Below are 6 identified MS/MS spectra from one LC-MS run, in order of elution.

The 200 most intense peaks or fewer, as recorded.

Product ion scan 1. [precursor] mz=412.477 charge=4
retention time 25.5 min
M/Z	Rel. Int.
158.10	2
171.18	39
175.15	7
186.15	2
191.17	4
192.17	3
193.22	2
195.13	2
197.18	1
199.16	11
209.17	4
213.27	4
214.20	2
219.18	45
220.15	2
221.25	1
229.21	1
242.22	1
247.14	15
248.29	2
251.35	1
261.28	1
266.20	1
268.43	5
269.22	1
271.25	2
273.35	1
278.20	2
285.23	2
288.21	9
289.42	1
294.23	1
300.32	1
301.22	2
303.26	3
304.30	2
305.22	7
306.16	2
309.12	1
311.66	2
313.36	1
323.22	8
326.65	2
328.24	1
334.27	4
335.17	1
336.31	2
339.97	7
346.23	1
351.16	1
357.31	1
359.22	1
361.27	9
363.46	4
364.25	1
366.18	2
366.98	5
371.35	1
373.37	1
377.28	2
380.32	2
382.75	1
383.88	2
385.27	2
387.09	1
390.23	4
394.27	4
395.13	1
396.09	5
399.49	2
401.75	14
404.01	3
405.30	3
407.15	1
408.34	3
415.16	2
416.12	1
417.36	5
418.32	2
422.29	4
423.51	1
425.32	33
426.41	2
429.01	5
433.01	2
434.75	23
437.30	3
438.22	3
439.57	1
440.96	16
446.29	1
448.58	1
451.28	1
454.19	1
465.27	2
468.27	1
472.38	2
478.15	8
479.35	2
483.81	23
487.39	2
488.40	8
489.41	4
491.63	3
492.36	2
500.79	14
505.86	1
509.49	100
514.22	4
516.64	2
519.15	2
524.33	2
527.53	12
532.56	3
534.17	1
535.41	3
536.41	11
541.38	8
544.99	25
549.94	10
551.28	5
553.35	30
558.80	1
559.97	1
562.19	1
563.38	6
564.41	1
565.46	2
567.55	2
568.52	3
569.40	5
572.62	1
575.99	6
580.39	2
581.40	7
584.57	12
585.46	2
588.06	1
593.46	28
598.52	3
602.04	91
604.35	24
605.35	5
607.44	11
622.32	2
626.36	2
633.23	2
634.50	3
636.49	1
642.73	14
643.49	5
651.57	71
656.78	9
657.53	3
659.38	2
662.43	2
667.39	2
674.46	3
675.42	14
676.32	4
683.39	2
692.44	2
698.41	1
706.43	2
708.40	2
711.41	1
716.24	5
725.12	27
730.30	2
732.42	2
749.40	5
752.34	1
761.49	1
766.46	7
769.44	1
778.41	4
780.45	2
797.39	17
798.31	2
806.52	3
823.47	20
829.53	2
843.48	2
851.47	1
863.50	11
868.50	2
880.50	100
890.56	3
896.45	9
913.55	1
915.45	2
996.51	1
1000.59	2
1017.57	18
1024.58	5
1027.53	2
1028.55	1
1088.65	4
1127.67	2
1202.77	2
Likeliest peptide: VVFVNAHGGNVQHLR
ID confidence: confident
Next best: none
Share of listed intensity explained: 53%
Marked peaks: 880.50 (y8); 509.49 (y9++); 602.04 (y11++); 651.57 (y12++); 171.18 (a2); 425.32 (y3); 553.35 (y4); 725.12 (y13++); 544.99 (y10++); 434.75 (y12+++); 483.81 (y13+++); 823.47 (y7); 1017.57 (y9); 440.96 (y8++); 401.75 (y11+++); 863.50 (b9-H2O or y8-NH3); 199.16 (b2); 536.41 (y4-NH3 or y10-NH3++); 288.21 (y2); 541.38 (b5-H2O); 766.46 (y6); 175.15 (y1); 1088.65 (y10); 158.10 (y1-NH3); 426.41 (y3 13C)

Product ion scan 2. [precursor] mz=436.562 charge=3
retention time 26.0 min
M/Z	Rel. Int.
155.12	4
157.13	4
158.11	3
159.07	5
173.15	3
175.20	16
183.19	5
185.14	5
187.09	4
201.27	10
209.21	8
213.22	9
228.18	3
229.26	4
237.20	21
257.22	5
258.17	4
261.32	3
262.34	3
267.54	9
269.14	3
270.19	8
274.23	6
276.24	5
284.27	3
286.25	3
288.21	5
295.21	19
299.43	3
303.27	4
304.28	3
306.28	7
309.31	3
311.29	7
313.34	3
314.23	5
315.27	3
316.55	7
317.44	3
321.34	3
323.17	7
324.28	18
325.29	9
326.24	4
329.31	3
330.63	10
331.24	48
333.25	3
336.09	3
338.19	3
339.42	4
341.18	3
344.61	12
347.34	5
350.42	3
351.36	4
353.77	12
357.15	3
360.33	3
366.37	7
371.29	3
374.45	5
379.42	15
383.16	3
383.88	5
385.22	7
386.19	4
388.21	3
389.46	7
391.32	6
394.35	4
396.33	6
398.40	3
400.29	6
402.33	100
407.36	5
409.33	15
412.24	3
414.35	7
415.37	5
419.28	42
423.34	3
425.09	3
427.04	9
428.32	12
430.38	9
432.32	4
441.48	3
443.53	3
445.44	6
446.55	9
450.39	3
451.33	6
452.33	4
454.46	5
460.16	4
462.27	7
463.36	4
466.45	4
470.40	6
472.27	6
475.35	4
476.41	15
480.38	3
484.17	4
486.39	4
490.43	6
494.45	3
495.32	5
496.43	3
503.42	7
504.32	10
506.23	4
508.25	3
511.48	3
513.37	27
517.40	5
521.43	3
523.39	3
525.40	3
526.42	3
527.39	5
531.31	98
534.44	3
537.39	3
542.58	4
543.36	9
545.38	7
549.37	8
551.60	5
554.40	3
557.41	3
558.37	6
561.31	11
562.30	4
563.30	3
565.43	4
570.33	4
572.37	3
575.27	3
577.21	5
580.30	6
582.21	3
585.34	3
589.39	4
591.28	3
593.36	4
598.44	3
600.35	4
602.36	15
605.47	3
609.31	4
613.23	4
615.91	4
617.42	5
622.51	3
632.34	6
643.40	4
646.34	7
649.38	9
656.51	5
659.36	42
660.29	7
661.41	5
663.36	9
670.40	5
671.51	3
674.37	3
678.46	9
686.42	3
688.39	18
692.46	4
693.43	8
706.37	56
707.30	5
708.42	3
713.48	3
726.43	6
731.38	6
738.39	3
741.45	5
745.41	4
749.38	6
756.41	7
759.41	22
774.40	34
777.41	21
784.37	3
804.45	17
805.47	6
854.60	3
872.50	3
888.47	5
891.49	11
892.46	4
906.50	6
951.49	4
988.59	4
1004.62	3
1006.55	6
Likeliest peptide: HVSLPDGAEAGVR
ID confidence: confident
Next best: none
Share of listed intensity explained: 42%
Marked peaks: 402.33 (y4); 531.31 (y5); 706.37 (b7); 331.24 (y3); 419.28 (b4-H2O); 659.36 (y7); 774.40 (y8); 513.37 (y5-H2O); 759.41 (b8-H2O); 237.20 (b2); 777.41 (b8); 688.39 (b7-H2O); 324.28 (b3); 175.20 (y1); 602.36 (y6); 409.33 (a4); 353.77 (b7++); 330.63 (y7++); 649.38 (b6); 660.29 (y7 13C); 274.23 (y2); 906.50 (b9); 707.30 (b7 13C)

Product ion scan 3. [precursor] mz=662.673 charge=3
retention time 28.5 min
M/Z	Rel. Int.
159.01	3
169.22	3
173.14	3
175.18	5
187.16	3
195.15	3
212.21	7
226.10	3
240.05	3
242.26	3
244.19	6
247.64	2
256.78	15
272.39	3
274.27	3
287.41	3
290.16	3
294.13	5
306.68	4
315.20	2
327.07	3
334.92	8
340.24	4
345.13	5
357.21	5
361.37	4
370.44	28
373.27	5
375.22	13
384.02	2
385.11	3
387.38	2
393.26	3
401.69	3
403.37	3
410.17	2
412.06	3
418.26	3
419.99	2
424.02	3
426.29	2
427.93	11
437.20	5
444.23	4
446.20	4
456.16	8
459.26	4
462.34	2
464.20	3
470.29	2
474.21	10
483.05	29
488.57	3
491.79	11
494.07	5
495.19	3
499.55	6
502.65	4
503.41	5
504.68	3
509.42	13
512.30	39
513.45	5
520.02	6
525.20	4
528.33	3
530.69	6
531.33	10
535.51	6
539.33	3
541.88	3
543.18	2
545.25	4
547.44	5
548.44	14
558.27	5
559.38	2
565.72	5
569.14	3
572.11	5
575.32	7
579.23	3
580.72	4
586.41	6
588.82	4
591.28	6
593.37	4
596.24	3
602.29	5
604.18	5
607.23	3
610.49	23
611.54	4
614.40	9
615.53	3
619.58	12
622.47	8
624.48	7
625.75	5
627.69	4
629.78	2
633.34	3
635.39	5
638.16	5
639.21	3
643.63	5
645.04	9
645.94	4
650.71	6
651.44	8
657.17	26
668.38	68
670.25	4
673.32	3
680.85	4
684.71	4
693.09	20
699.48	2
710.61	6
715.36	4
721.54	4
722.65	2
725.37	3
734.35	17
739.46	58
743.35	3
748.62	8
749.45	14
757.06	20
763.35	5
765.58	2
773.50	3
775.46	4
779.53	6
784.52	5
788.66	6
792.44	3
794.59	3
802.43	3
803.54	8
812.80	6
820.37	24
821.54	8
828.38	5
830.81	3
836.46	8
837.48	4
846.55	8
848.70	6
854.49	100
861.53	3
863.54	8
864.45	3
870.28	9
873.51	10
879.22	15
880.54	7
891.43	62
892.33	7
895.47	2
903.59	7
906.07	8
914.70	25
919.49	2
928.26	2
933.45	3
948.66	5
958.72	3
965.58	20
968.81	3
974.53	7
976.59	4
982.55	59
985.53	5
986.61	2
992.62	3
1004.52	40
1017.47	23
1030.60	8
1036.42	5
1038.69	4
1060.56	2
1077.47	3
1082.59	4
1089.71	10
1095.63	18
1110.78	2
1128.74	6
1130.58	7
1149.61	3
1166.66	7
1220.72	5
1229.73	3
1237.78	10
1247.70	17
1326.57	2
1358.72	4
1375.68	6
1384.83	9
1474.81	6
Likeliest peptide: GTADEKFAALQDAGVHTVR
ID confidence: confident
Next best: none
Share of listed intensity explained: 49%
Marked peaks: 854.49 (y8); 668.38 (y6); 891.43 (b9); 982.55 (y9); 739.46 (y7); 1004.52 (b10); 512.30 (y4); 370.44 (y7++); 914.70 (y17++); 820.37 (b8); 757.06 (y14++); 693.09 (y13++); 1095.63 (y10); 1247.70 (b12); 256.78 (y4++); 879.22 (y16++); 548.44 (y10++); 749.45 (b7); 375.22 (y3); 619.58 (y12++); 427.93 (y8++); 491.79 (y9++); 1237.78 (y12); 474.21 (b5); 1384.83 (y13); 836.46 (y8-H2O); 456.16 (b5-H2O); 1166.66 (y11); 892.33 (b9 13C); 1474.81 (b15); 1375.68 (b14); 345.13 (b4); 175.18 (y1); 602.29 (b6); 513.45 (y4 13C); 159.01 (b2); 274.27 (y2)

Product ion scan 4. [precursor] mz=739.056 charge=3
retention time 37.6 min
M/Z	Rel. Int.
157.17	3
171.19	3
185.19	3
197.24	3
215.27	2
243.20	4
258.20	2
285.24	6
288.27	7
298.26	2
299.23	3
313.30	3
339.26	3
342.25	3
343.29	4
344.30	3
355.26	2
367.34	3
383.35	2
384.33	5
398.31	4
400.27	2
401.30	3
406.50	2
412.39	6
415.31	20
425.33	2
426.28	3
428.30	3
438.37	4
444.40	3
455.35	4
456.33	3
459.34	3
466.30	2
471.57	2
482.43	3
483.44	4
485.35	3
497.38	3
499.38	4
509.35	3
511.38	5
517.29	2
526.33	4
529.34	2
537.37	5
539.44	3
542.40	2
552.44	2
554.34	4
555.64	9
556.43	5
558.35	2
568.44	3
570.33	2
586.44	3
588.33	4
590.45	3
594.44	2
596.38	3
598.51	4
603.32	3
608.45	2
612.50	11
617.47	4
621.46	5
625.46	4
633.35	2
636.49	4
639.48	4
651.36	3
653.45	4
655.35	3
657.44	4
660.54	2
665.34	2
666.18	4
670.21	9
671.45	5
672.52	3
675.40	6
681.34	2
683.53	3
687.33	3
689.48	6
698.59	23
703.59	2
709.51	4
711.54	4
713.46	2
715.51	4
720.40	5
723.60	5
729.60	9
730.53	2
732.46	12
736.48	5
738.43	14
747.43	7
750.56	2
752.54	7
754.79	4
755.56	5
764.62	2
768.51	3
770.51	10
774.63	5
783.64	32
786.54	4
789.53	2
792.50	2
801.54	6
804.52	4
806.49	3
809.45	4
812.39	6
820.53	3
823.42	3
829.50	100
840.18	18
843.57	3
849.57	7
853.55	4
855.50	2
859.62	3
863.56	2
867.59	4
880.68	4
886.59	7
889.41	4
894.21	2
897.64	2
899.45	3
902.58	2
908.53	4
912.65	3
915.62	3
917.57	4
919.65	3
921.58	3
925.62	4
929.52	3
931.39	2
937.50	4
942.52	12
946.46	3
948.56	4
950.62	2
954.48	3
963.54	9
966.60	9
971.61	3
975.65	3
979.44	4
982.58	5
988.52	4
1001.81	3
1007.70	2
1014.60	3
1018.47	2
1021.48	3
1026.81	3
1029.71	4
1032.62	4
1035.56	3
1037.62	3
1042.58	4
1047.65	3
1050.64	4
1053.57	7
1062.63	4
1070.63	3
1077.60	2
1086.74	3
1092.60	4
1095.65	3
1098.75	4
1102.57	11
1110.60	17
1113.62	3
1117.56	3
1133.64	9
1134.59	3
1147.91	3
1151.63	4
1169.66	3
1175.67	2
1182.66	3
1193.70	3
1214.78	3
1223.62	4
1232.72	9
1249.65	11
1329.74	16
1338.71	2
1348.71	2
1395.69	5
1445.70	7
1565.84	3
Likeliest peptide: AIAGVVSATPVFC[Carbamidomethyl]LPGSENAVR
ID confidence: confident
Next best: none
Share of listed intensity explained: 23%
Marked peaks: 829.50 (y8); 415.31 (y8++); 732.46 (y7); 942.52 (y9); 1102.57 (y10); 1249.65 (y11); 770.51 (b9); 966.60 (b11); 412.39 (b5); 675.40 (y6); 511.38 (b6); 588.33 (y5); 867.59 (b10); 1113.62 (b12); 313.30 (b4); 185.19 (b2); 459.34 (y4); 1348.71 (y12)

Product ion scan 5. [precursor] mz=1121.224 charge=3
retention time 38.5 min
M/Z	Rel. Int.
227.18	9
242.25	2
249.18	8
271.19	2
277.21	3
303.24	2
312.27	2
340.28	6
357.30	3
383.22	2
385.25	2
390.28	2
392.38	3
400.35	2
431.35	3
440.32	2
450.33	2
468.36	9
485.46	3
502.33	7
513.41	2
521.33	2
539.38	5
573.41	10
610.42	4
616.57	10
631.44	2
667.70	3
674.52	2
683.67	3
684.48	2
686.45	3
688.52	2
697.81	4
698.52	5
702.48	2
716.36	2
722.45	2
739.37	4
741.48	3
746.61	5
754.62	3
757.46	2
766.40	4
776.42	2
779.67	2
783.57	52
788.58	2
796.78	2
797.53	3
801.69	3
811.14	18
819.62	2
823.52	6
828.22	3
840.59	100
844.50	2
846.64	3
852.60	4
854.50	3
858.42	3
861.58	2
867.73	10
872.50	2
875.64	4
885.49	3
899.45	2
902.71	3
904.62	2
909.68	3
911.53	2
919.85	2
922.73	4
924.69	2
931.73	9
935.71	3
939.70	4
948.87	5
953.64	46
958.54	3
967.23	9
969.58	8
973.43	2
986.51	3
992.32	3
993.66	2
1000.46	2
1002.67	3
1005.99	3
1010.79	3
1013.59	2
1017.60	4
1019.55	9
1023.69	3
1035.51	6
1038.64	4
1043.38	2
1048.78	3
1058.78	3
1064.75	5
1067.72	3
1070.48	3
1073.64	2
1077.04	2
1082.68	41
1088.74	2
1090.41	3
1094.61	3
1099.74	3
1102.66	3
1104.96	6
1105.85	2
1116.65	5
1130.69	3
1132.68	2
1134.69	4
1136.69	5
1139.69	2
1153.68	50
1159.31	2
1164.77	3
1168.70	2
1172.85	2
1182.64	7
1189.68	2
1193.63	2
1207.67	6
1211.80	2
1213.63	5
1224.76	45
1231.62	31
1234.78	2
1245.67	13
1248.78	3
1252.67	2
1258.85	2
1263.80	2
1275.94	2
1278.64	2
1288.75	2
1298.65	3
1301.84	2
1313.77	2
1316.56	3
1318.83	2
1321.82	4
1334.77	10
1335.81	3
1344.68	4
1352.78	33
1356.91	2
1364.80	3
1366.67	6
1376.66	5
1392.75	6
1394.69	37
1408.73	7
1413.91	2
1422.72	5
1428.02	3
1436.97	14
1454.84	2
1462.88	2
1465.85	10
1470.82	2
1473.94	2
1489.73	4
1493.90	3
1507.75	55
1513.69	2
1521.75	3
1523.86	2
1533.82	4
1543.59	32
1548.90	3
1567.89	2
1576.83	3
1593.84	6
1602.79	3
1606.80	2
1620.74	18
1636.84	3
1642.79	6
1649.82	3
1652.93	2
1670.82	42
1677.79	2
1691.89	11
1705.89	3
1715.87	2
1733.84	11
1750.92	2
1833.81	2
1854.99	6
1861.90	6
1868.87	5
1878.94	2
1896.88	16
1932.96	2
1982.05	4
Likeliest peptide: YLPDGSVERLDFDYPEIQAAELGPIAAQGAR
ID confidence: confident
Next best: none
Share of listed intensity explained: 54%
Marked peaks: 840.59 (y9); 1507.75 (b13); 783.57 (y8); 1153.68 (y12); 953.64 (y10); 1224.76 (y13); 1670.82 (b14); 1082.68 (y11); 1394.69 (b25++); 1352.78 (y14); 1543.59 (y29++); 1896.88 (b16); 1245.67 (b11); 1691.89 (y17); 1334.77 (y14-H2O); 1465.85 (y15); 573.41 (y6); 468.36 (y10-H2O++); 249.18 (a2); 1408.73 (y26++); 502.33 (y5); 1854.99 (y18); 1392.75 (b12); 1207.67 (y13-NH3); 823.52 (y9-NH3); 1136.69 (y12-NH3); 1116.65 (y21++); 1489.73 (b13-H2O); 1017.60 (b9); 1130.69 (b10); 431.35 (y4); 686.45 (y7); 277.21 (b2); 846.64 (y17++); 303.24 (y3); 1878.94 (b16-H2O)

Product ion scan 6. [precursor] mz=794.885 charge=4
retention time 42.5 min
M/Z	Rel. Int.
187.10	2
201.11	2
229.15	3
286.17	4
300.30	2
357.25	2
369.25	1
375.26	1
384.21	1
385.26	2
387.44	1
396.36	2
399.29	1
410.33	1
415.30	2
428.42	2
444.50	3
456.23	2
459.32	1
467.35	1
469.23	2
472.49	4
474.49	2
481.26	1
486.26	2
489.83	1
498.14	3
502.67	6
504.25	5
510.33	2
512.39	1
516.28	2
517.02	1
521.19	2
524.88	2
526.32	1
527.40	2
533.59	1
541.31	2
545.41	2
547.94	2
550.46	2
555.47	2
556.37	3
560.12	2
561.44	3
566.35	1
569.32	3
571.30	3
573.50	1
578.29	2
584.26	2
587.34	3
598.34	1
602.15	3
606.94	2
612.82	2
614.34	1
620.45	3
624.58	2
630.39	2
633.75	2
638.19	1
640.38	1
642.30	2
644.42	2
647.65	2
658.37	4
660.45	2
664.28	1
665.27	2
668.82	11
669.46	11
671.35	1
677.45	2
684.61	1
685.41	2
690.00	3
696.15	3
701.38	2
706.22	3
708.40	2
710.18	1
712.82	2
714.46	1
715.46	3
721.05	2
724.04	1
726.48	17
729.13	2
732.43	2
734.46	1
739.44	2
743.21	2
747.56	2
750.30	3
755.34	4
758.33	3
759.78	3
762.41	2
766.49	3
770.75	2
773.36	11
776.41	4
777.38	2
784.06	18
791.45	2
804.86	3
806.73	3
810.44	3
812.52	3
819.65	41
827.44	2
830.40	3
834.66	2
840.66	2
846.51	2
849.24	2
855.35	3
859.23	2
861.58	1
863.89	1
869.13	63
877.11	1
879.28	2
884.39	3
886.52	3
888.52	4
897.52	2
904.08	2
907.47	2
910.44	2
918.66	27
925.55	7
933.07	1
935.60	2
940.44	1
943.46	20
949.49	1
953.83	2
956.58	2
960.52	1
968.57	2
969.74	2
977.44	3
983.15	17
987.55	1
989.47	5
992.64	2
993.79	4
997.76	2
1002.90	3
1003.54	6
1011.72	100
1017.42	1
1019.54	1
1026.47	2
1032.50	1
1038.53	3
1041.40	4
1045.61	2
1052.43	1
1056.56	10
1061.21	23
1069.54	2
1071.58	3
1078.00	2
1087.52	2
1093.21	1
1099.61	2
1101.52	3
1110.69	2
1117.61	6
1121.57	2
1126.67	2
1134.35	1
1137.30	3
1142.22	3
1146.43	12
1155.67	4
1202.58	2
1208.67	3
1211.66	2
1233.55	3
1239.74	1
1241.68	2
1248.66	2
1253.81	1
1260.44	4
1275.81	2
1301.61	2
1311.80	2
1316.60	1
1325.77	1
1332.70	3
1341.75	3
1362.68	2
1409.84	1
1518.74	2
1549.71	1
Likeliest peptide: IDASEAADIGLVGEVVADDAFDDRIDELSR
ID confidence: confident
Next best: none
Share of listed intensity explained: 55%
Marked peaks: 1011.72 (y18++); 869.13 (y15++); 819.65 (y14++); 918.66 (y16++); 1061.21 (y19++); 943.46 (b10); 784.06 (y13++); 983.15 (y17++); 726.48 (y12++); 1146.43 (y21++); 773.36 (b8); 668.82 (y11++ or y18-H2O+++); 1056.56 (b11); 1003.54 (y8); 1117.61 (y20++); 504.25 (y4); 755.34 (b8-H2O); 888.52 (y7); 1155.67 (b12); 658.37 (b7); 1038.53 (b11-H2O); 886.52 (b9); 229.15 (b2); 1101.52 (y9-NH3); 587.34 (b6); 569.32 (b6-H2O); 1341.75 (b14); 357.25 (y3-H2O); 516.28 (b5); 1202.58 (y22++)

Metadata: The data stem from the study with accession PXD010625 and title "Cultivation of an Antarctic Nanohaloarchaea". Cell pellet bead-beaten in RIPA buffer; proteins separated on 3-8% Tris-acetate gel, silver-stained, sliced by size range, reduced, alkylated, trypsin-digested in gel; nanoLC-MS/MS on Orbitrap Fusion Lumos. Protein cleavage by trypsin. Instrument | Orbitrap Fusion Lumos. Fragment masses are of low resolution, good to about 0.5 m/z.